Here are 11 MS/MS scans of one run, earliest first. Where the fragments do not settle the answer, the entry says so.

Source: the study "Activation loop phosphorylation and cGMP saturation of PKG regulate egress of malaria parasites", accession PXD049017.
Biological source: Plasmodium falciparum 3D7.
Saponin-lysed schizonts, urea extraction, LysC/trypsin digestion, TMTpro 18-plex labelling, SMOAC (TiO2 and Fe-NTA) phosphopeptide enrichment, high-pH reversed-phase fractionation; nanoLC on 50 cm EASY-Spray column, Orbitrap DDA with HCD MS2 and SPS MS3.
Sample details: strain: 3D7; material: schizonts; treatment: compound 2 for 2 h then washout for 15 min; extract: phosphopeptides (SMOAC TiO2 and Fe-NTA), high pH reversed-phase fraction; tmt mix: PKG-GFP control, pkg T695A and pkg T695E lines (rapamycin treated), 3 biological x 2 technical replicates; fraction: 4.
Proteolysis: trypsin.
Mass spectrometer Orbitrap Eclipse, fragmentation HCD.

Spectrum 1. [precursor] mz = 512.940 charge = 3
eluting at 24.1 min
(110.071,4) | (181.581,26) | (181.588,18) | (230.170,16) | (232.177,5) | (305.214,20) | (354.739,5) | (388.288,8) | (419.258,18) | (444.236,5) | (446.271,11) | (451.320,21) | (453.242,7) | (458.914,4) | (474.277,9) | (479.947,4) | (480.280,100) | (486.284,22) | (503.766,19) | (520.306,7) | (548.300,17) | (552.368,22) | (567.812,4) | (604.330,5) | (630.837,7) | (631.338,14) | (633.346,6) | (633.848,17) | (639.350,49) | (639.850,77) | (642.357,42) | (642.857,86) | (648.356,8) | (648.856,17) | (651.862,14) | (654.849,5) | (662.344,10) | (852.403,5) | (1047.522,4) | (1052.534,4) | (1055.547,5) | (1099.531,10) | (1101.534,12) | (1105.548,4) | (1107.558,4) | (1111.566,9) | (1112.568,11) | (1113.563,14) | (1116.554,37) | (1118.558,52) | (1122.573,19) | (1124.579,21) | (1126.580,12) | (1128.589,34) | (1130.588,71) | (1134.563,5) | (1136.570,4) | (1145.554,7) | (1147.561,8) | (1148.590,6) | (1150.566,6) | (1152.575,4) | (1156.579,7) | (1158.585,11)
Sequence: [TMTpro]-NENS[Phospho]RTK[TMTpro]
Est. probability: 0.99
Modified residues: a TMTpro tag on the N-terminus, phosphorylation on S4 and a TMTpro tag on K7
Formula: C48[13C]14H108N15[15N]4O23P
Share of listed intensity explained: 27%
Cleavages seen: 6 of 6
Ions assigned: parent-H3PO4(3+) at 480.280 | y6 at 1118.558 | y2 at 552.368 | y1 at 451.320 | whole tag at 305.214 | b1 at 419.258 | b2 at 548.300 | y6-NH3 at 1101.534 | y5-H3PO4(2+) at 446.271 | b3 at 662.344 | a2 at 520.306 | b5-H3PO4(2+) at 444.236 | y3(2+) at 354.739

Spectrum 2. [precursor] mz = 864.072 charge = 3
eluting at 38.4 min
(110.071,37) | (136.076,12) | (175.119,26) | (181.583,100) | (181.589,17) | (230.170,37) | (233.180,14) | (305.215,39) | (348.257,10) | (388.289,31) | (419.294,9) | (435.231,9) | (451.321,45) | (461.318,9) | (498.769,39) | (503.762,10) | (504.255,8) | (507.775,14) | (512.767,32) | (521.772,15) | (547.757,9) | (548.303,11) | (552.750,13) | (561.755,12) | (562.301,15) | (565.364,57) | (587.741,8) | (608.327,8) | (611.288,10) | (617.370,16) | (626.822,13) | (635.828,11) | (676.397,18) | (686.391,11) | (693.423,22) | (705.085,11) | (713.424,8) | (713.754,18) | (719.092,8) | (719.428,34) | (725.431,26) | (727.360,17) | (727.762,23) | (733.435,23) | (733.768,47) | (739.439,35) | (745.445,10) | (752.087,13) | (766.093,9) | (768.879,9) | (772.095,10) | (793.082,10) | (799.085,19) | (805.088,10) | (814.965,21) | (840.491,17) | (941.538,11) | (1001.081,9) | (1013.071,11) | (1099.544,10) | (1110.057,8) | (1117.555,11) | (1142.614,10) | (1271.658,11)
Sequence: [TMTpro]-RSS[Phospho]SNS[Phospho]HVESNTFQNK[TMTpro]
Est. probability: 0.35
Next best: [TMTpro]-RS[Phospho]SSNS[Phospho]HVESNTFQNK[TMTpro] (0.25); [TMTpro]-RSSS[Phospho]NS[Phospho]HVESNTFQNK[TMTpro] (0.15); [TMTpro]-RSS[Phospho]S[Phospho]NSHVESNTFQNK[TMTpro] (0.10)
The doubt is over which residue is modified.
Ions assigned under the best match: y2 at 565.364 | y1 at 451.321 | whole tag at 305.215 | immonium H at 110.071 | y3 at 693.423 | y3-NH3 at 676.397 | y4 at 840.491 | b3-H3PO4 at 617.370 | b7-H3PO4(2+) at 561.755 | y8 at 1271.658 | y5 at 941.538 | y7 at 1142.614 | b8-H3PO4(2+) at 611.288 | b1 at 461.318

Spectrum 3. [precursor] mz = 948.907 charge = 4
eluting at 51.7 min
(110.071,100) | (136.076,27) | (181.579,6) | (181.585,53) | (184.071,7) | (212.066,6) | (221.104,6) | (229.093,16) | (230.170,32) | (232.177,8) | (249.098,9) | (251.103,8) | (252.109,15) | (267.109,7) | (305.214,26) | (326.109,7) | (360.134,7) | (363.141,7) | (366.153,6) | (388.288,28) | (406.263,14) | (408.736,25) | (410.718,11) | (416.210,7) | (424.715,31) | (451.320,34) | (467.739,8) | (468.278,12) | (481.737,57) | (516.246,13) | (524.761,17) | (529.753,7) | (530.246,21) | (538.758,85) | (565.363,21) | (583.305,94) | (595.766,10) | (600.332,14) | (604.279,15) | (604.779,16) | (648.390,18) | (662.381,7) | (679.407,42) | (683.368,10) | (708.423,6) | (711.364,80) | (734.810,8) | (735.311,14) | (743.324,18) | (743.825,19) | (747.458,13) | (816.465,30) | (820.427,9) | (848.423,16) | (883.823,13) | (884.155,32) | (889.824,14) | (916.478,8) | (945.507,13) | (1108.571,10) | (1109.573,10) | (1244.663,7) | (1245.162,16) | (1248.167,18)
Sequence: [TMTpro]-YDQHNNMYDY[Phospho]NNNNNNSNAYEHNNK[TMTpro]
Est. probability: 0.45
Next best: [TMTpro]-YDQHNNMYDYNNNNNNS[Phospho]NAYEHNNK[TMTpro] (0.45)
The doubt is over which residue is modified.
Ions assigned under the best match: immonium H at 110.071 | b2 at 583.305 | b6(2+) at 538.758 | b3 at 711.364 | b5(2+) at 481.737 | y3 at 679.407 | y1 at 451.320 | b4(2+) at 424.715 | y4 at 816.465 | immonium Y at 136.076 | whole tag at 305.214 | y4(2+) at 408.736 | y2 at 565.363 | b6-NH3(2+) at 530.246 | b9(2+)+i at 743.825 | b9(2+) at 743.324 | int(NN) at 229.093 | b7(2+)+i at 604.779 | b4 at 848.423 | int(HN) at 252.109 | b7(2+) at 604.279 | b9-NH3(2+)+i at 735.311 | y5 at 945.507 | b1 at 468.278 | b7-NH3(2+) at 595.766 | y6+i at 1109.573 | y6 at 1108.571 | a3 at 683.368 | int(EH-H2O) at 249.098 | a4 at 820.427 | b9-NH3(2+) at 734.810 | int(EH) at 267.109 | int(NNM) at 360.134 | b6-H2O(2+) at 529.753 | y3-NH3 at 662.381 | int(HNN) at 366.153

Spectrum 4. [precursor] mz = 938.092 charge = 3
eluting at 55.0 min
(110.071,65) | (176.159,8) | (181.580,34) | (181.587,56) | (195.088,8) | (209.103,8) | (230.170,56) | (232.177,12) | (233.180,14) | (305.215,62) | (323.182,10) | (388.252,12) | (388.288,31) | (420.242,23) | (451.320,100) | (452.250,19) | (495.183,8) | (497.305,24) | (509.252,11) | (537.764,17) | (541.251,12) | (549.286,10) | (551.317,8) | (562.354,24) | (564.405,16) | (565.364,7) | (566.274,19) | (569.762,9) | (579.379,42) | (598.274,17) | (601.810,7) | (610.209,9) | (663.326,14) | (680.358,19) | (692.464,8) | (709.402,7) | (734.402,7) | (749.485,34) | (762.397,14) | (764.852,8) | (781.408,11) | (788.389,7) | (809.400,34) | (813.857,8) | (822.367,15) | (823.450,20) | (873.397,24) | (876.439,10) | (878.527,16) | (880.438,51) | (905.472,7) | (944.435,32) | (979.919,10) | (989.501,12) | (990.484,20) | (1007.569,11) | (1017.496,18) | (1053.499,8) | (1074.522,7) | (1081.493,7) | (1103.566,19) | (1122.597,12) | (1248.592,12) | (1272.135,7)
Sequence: [TMTpro]-M[Oxidation]YEEAHGGVS[Phospho]NDDEEGIQK[TMTpro]
Est. probability: 0.99
Modified residues: a TMTpro tag on the N-terminus, oxidation on M1, phosphorylation on S10 and a TMTpro tag on K19
Formula: C102[13C]14H181N26[15N]4O46PS
Share of listed intensity explained: 51%
Cleavages seen: 13 of 18
Ions assigned: y1 at 451.320 | immonium H at 110.071 | whole tag at 305.215 | b5-CH4SO at 880.438 | y2 at 579.379 | y4 at 749.485 | b4-CH4SO at 809.400 | b5 at 944.435 | y2-NH3 at 562.354 | b4 at 873.397 | b3-CH4SO at 680.358 | b1 at 452.250 | b6-CH4SO at 1017.496 | b8(2+) at 598.274 | y5 at 878.527 | y7 at 1122.597 | b6(2+) at 541.251 | y6 at 1007.569 | b7(2+) at 569.762 | a6 at 1053.499 | y3 at 692.464 | b2-CH4SO at 551.317 | b7-CH4SO at 1074.522 | b6 at 1081.493

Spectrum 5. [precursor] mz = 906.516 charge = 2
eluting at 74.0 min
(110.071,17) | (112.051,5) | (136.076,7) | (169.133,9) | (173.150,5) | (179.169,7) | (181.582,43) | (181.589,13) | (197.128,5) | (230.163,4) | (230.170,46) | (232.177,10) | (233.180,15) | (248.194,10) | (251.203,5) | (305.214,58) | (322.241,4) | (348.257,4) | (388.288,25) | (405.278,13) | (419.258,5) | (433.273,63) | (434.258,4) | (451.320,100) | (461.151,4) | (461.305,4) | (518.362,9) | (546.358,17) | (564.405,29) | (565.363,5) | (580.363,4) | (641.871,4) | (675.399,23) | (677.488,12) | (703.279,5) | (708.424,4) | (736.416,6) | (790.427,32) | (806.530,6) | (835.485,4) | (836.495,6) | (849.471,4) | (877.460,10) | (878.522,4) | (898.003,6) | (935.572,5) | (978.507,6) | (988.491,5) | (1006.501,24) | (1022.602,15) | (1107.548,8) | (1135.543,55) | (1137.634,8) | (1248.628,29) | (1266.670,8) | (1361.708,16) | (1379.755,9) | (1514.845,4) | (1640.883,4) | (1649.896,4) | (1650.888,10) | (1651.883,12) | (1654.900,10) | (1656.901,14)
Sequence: [TMTpro]-QIEDSEEIIK[TMTpro]
Est. probability: 0.99
Modified residues: a TMTpro tag on the N-terminus and a TMTpro tag on K10
Formula: C67[13C]14H136N14[15N]4O27
Share of listed intensity explained: 62%
Cleavages seen: 9 of 9
Ions assigned: y1 at 451.320 | b1 at 433.273 | whole tag at 305.214 | b7 at 1135.543 | b4 at 790.427 | y2 at 564.405 | b8 at 1248.628 | b6 at 1006.501 | b3 at 675.399 | b2 at 546.358 | b9 at 1361.708 | y6 at 1022.602 | a1 at 405.278 | y3 at 677.488 | b5 at 877.460 | y9 at 1379.755 | a2 at 518.362 | y7 at 1137.634 | a7 at 1107.548 | y8 at 1266.670 | a6 at 978.507 | parent-NH3(2+) at 898.003 | y4 at 806.530 | b6-H2O at 988.491 | y5 at 935.572 | int(EDSE) at 461.151

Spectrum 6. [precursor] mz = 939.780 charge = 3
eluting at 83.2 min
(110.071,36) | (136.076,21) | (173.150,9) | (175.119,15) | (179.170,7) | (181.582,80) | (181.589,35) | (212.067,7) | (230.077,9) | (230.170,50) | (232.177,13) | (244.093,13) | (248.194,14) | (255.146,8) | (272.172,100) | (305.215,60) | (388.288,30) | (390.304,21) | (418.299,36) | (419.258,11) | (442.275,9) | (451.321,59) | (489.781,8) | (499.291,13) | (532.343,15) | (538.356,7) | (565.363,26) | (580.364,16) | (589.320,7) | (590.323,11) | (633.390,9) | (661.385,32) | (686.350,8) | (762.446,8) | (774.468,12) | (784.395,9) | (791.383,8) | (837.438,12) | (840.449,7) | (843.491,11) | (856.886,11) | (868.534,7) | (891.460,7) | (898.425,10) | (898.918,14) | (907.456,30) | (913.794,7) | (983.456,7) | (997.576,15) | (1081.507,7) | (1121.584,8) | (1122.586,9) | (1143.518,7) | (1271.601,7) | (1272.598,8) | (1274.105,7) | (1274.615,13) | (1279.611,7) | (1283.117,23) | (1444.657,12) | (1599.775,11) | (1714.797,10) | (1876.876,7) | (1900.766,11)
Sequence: [TMTpro]-LNEIS[Phospho]YDNNEEDEFRNK[TMTpro]
Est. probability: 0.98
Modified residues: a TMTpro tag on the N-terminus, phosphorylation on S5 and a TMTpro tag on K17
Formula: C105[13C]14H184N27[15N]4O45P
Share of listed intensity explained: 33%
Cleavages seen: 9 of 16
Ions assigned: whole tag at 305.215 | y1 at 451.321 | b1 at 418.299 | b3 at 661.385 | y2 at 565.363 | a1 at 390.304 | immonium Y at 136.076 | b2 at 532.343 | y5 at 997.576 | y5(2+) at 499.291 | b4 at 774.468 | b5-H3PO4 at 843.491 | b7-H3PO4+i at 1122.586 | a3 at 633.390 | y10-NH3(2+) at 791.383 | b7-H3PO4 at 1121.584 | y4 at 868.534 | y12 at 1876.876

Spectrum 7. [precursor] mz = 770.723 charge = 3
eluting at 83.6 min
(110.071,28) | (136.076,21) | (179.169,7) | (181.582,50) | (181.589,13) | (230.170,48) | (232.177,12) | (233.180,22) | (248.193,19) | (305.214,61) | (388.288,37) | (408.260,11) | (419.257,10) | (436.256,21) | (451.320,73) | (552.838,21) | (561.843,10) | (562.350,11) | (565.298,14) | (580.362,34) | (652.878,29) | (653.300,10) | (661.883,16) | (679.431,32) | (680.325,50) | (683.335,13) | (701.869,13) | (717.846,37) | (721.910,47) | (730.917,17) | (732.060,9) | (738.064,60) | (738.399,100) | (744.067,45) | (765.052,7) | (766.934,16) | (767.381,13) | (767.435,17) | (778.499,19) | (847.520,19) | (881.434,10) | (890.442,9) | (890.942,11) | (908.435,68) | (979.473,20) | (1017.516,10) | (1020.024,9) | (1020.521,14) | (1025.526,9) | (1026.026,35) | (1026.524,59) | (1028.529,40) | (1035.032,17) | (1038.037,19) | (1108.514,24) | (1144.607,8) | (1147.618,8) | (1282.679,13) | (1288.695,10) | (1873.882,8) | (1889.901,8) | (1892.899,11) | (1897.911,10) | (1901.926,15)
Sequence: [TMTpro]-MEDLDAETRS[Phospho]VVEK[TMTpro]
Est. probability: 0.99
Modified residues: a TMTpro tag on the N-terminus, phosphorylation on S10 and a TMTpro tag on K14
Formula: C82[13C]14H163N20[15N]4O36PS
Share of listed intensity explained: 52%
Cleavages seen: 11 of 13
Ions assigned: parent-H3PO4(3+)+i at 738.399 | y1 at 451.320 | b5 at 908.435 | whole tag at 305.214 | parent-H3PO4(3+) at 738.064 | b3 at 680.325 | b10-H3PO4(2+) at 717.846 | y2 at 580.362 | y3 at 679.431 | y9-H3PO4(2+) at 652.878 | b7 at 1108.514 | y7-H3PO4(2+) at 552.838 | b1 at 436.256 | b6 at 979.473 | y4 at 778.499 | y5-H3PO4 at 847.520 | y11-H3PO4(2+)+i at 767.435 | y11-H3PO4(2+) at 766.934 | b2 at 565.298 | y9(2+) at 701.869 | b11-H3PO4(2+) at 767.381 | b9(2+) at 683.335 | y2-H2O at 562.350 | a1 at 408.260 | b13-H3PO4(2+) at 881.434 | parent-NH3(3+) at 765.052

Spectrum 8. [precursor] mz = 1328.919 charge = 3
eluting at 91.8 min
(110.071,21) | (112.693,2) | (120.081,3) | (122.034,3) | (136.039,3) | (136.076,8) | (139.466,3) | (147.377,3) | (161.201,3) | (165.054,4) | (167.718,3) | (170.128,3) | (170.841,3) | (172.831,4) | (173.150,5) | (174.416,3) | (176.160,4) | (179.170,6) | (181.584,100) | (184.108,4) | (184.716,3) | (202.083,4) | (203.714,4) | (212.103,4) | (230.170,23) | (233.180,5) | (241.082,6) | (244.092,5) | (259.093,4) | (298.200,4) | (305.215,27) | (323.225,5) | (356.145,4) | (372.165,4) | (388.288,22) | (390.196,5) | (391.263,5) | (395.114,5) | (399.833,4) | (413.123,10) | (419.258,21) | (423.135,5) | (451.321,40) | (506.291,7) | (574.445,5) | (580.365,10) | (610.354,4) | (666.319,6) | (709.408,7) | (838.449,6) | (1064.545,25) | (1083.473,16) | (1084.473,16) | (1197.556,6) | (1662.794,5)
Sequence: [TMTpro]-NSC[Carbamidomethyl]TNSDILNNDDNSS[Phospho]IHC[Carbamidomethyl]DFIPEEEEK[TMTpro]
Est. probability: 0.45
Next best: [TMTpro]-NSC[Carbamidomethyl]TNSDILNNDDNS[Phospho]SIHC[Carbamidomethyl]DFIPEEEEK[TMTpro] (0.40)
The doubt is over which residue is modified.
Ions assigned under the best match: y1 at 451.321 | whole tag at 305.215 | y6 at 1064.545 | immonium H at 110.071 | b1 at 419.258 | b7+i at 1084.473 | b7 at 1083.473 | int(HC[Carbamidomethyl]D) at 413.123 | y2 at 580.365 | y3 at 709.408 | b2 at 506.291 | b3 at 666.319 | y4 at 838.449 | a1 at 391.263 | int(C[Carbamidomethyl]DF) at 423.135 | int(PEE) at 356.145 | immonium F at 120.081

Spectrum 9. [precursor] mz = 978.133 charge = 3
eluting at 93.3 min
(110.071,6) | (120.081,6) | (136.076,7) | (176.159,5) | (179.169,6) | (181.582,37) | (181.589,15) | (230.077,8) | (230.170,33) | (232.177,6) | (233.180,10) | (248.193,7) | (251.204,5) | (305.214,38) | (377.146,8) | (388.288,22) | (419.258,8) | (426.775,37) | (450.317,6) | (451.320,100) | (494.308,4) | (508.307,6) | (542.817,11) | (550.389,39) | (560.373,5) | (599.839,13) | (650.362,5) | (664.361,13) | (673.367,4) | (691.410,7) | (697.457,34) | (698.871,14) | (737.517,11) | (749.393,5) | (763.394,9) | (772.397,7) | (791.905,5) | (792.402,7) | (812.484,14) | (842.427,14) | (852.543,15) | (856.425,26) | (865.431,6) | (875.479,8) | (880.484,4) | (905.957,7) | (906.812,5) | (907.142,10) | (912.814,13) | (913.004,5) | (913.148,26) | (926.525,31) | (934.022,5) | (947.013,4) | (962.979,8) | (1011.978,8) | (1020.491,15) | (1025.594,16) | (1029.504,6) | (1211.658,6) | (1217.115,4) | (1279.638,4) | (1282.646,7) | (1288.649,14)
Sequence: [TMTpro]-K[TMTpro]DYS[Phospho]NES[Phospho]EGEVNDFVK[TMTpro]
Est. probability: 0.99
Modified residues: a TMTpro tag on the N-terminus, a TMTpro tag on K1, phosphorylation on S4, phosphorylation on S7 and a TMTpro tag on K16
Formula: C103[13C]21H195N23[15N]6O47P2
Share of listed intensity explained: 49%
Cleavages seen: 10 of 15
Ions assigned: y1 at 451.320 | y2 at 550.389 | whole tag at 305.214 | b2(2+) at 426.775 | y3 at 697.457 | y5 at 926.525 | y6 at 1025.594 | b2 at 852.543 | y4 at 812.484 | b5-H3PO4(2+) at 599.839 | b6-H3PO4(2+) at 664.361 | b1 at 737.517 | b4-H3PO4(2+) at 542.817 | int(ND) at 230.077 | int(NDF) at 377.146 | immonium Y at 136.076 | y8 at 1211.658 | immonium F at 120.081 | b3(2+) at 508.307

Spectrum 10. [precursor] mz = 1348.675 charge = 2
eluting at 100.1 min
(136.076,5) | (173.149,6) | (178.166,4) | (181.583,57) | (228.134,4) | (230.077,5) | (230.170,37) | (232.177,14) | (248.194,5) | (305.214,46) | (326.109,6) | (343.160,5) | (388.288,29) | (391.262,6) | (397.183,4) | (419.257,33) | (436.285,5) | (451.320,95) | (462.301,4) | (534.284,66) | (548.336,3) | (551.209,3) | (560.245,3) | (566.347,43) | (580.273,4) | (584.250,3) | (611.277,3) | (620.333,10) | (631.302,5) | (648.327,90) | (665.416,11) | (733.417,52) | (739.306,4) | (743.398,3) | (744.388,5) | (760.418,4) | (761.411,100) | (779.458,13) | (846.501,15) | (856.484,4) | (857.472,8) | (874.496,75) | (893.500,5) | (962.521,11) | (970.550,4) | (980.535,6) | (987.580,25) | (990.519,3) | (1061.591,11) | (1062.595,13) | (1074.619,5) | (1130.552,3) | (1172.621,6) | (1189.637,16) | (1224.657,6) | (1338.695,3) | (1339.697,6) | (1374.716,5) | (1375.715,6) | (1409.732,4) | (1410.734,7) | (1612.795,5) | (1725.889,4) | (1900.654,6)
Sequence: [TMTpro]-NDNLIISDANYVS[Phospho]NNVDK[TMTpro]
Est. probability: 0.99
Modified residues: a TMTpro tag on the N-terminus, phosphorylation on S13 and a TMTpro tag on K18
Formula: C100[13C]14H185N26[15N]4O42P
Share of listed intensity explained: 78%
Cleavages seen: 14 of 17
Ions assigned: b4 at 761.411 | y1 at 451.320 | b3 at 648.327 | b5 at 874.496 | b2 at 534.284 | a4 at 733.417 | whole tag at 305.214 | y2 at 566.347 | b1 at 419.257 | b6 at 987.580 | b8 at 1189.637 | a5 at 846.501 | y7-H3PO4+i at 1062.595 | y4 at 779.458 | y6-H3PO4 at 962.521 | y7-H3PO4 at 1061.591 | y3 at 665.416 | a3 at 620.333 | b5-NH3 at 857.472 | b8-NH3 at 1172.621 | y8-H3PO4 at 1224.657 | a1 at 391.262 | b10+i at 1375.715 | int(DNL) at 343.160 | immonium Y at 136.076 | int(DN) at 230.077 | b4-NH3 at 744.388 | b10 at 1374.716 | y5 at 893.500 | b7 at 1074.619 | b3-NH3 at 631.302 | int(NL) at 228.134 | b6-NH3 at 970.550 | b5-H2O at 856.484 | y10-H3PO4 at 1409.732 | y9-H3PO4 at 1338.695 | b4-H2O at 743.398 | y2-H2O at 548.336 | y17-H2O(2+) at 1130.552

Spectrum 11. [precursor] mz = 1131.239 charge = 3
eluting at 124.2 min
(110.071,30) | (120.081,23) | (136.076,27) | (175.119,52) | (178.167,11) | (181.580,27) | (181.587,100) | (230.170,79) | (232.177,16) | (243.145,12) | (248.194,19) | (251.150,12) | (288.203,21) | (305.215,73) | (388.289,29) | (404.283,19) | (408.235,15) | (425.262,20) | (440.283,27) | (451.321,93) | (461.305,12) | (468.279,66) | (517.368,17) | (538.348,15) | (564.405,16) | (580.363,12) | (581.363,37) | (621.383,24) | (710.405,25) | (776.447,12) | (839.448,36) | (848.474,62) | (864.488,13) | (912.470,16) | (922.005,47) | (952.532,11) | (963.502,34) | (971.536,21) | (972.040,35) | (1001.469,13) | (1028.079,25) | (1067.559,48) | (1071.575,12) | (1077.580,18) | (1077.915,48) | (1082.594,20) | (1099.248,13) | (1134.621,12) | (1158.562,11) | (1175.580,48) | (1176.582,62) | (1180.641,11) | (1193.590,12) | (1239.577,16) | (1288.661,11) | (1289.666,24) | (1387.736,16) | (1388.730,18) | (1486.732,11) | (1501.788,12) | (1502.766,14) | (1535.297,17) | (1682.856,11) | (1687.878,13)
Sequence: [TMTpro]-YLEELDIK[TMTpro]DDVLPDDS[Phospho]ASM[Oxidation]IHIR
Est. probability: 0.65
Next best: [TMTpro]-YLEELDIK[TMTpro]DDVLPDDSAS[Phospho]M[Oxidation]IHIR (0.35)
The doubt is over which residue is modified.
Ions assigned under the best match: whole tag at 305.215 | b1 at 468.279 | y1 at 175.119 | b6 at 1067.559 | b10(2+) at 922.005 | b2 at 581.363 | b4 at 839.448 | b11(2+)+i at 972.040 | immonium H at 110.071 | a1 at 440.283 | immonium Y at 136.076 | b12(2+) at 1028.079 | b3 at 710.405 | y5-CH4SO at 621.383 | b11(2+) at 971.536 | y2 at 288.203 | y3 at 425.262 | y8-H3PO4 at 912.470 | y11-H3PO4 at 1239.577 | y3-NH3 at 408.235 | y4 at 538.348 | b9(2+) at 864.488 | int(DIK[TMTpro]D) at 776.447 | b7 at 1180.641 | b5 at 952.532